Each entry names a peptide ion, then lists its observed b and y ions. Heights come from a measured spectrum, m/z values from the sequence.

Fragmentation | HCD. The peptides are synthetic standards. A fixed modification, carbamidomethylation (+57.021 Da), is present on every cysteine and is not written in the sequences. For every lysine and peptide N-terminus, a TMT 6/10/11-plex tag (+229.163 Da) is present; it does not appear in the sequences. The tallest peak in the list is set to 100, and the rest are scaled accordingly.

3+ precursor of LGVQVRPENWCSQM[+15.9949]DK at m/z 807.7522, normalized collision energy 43
    376.276=100 = y1+
    627.403=44 = b4+
    343.254=39 = b1+
    400.276=39 = b2+
    499.344=34 = b3+
    491.303=21 = y2+
    726.471=16 = b5+
    554.837=10 = b8++
    441.790=7 = b6++
    611.859=7 = b9++
    784.914=4 = b11++
    828.430=4 = b12++
    704.899=3 = b10++
    882.572=3 = b6+
    892.459=3 = b13++
    1108.668=3 = b8+
    490.316=2 = b7++
    1222.711=2 = b9+
    638.338=1 = y3+

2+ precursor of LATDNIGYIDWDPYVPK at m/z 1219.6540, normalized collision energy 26
    473.328=100 = y2+
    832.513=66 = y5+
    1606.795=40 = b12+
    1305.689=22 = b10+
    630.366=20 = b4+
    857.493=16 = b6+
    1077.578=15 = b8+
    1190.662=14 = b9+
    744.409=10 = b5+
    572.397=9 = y3+
    1133.619=9 = y7+
    914.514=8 = b7+
    1965.980=8 = b15+
    343.254=5 = b1+
    376.276=5 = y1+
    947.540=5 = y6+
    1248.646=5 = y8+
    1491.768=5 = b11+
    414.291=4 = b2+
    1581.815=4 = y11+
    1866.911=4 = b14+
    515.339=3 = b3+
    1361.730=3 = y9+
    1808.942=2 = y13+
    735.460=1 = y4+

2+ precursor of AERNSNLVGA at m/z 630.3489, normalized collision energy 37
    507.780=100 = b7++
    557.314=83 = b8++
    451.238=69 = b6++
    585.825=32 = b9++
    1014.553=16 = b7+
    901.469=13 = b6+
    147.076=11 = y2+
    246.145=8 = y3+
    430.250=7 = b2+
    830.448=5 = y8+
    301.207=4 = b1+
    394.217=4 = b5++
    959.490=4 = y9+
    1113.621=3 = b8+
    787.426=2 = b5+
    473.272=1 = y5+

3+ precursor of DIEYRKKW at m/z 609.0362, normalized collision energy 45
    345.197=100 = b1+
    587.324=35 = b3+
    458.281=20 = b2+
    619.892=15 = y5++
    562.355=13 = y2+
    740.956=12 = y7++
    750.387=6 = b4+
    906.488=5 = b5+
    453.748=4 = b5++
    919.613=4 = y3+
    460.310=3 = y3++

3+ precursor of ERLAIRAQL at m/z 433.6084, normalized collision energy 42
    350.221=100 = b4++
    258.161=96 = b2++
    671.420=83 = y6+
    406.763=72 = b5++
    520.332=67 = b7++
    132.102=59 = y1+
    359.213=59 = b1+
    487.299=59 = y4+
    515.314=50 = b2+
    784.504=30 = y7+
    600.383=28 = y5+
    314.703=20 = b3++
    812.519=15 = b5+
    470.806=13 = y8++
    584.362=13 = b8++
    699.435=11 = b4+
    260.160=4 = y2+
    484.814=4 = b6++
    628.398=4 = b3+

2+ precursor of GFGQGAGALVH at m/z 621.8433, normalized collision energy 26
    156.077=100 = y1+
    1087.610=85 = b10+
    988.541=68 = b9+
    875.457=48 = b8+
    255.145=24 = y2+
    804.420=9 = b7+
    747.399=7 = b6+
    567.325=5 = y6+
    676.362=5 = b5+
    368.229=4 = y3+
    619.340=4 = b4+
    434.260=2 = b2+
    496.288=2 = y5+

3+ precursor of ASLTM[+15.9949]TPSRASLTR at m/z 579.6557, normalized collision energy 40
    175.119=100 = y1+
    444.257=92 = y8++
    602.371=56 = b4+
    388.239=55 = b2+
    501.323=53 = b3+
    547.320=34 = y5+
    301.207=24 = b1+
    749.406=18 = b5+
    476.283=15 = y4+
    494.780=13 = y9++
    731.400=13 = b12++
    389.251=11 = y3+
    352.214=10 = y6++
    674.858=8 = b11++
    276.167=6 = y2+
    675.364=5 = y12++
    887.506=5 = y8+
    703.421=4 = y6+
    850.454=3 = b6+
    395.730=2 = y7++
    781.924=2 = b13++
    988.553=2 = y9+
    595.824=1 = b9++
    631.342=1 = b10++

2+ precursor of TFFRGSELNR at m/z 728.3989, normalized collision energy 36
    175.119=100 = y1+
    1281.679=53 = b9+
    402.246=40 = y3+
    675.342=31 = y6+
    641.343=29 = b9++
    1054.552=26 = b7+
    331.218=22 = b1+
    478.286=18 = b2+
    527.780=16 = b7++
    625.355=15 = b3+
    781.456=10 = b4+
    1167.636=9 = b8+
    563.294=7 = y9++
    584.322=7 = b8++
    289.162=6 = y2+
    618.321=5 = y5+
    416.225=2 = y7++
    489.759=2 = y8++

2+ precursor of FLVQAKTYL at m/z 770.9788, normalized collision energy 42
    377.239=100 = b1+
    490.323=81 = b2+
    589.391=48 = b3+
    717.450=38 = b4+
    573.376=18 = b6++
    788.487=17 = b5+
    753.471=15 = y4+
    824.508=15 = y5+
    952.567=14 = y6+
    1051.635=10 = y7+
    1164.719=8 = y8+
    623.900=7 = b7++
    705.431=2 = b8++
    295.165=1 = y2+

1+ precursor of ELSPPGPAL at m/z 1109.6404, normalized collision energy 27
    551.319=100 = y6+
    559.329=33 = b3+
    638.351=10 = y7+
    810.456=9 = b6+
    472.297=8 = b2+
    978.546=6 = b8+
    359.213=4 = b1+
    454.266=4 = y5+
    656.382=4 = b4+
    751.435=1 = y8+

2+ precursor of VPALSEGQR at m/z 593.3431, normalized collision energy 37
    857.448=100 = y8+
    329.239=48 = b1+
    360.199=19 = y3+
    175.119=17 = y1+
    497.328=9 = b3+
    610.413=8 = b4+
    760.395=7 = y7+
    689.358=6 = y6+
    697.445=6 = b5+
    826.487=6 = b6+
    576.274=4 = y5+
    883.509=4 = b7+
    489.242=3 = y4+
    426.291=2 = b2+

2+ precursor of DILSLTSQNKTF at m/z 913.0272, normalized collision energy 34
    345.197=100 = b1+
    458.281=67 = b2+
    571.365=55 = b3+
    658.397=42 = b4+
    779.964=33 = b10++
    1054.573=27 = y7+
    1254.689=27 = y9+
    830.488=24 = b11++
    953.525=24 = y6+
    738.435=21 = y4+
    771.481=21 = b5+
    872.529=18 = b6+
    624.392=15 = y3+
    1367.773=15 = y10+
    866.493=12 = y5+
    1167.657=12 = y8+
    1480.857=9 = y11+
    959.561=6 = b7+
    1087.620=6 = b8+
    1201.663=6 = b9+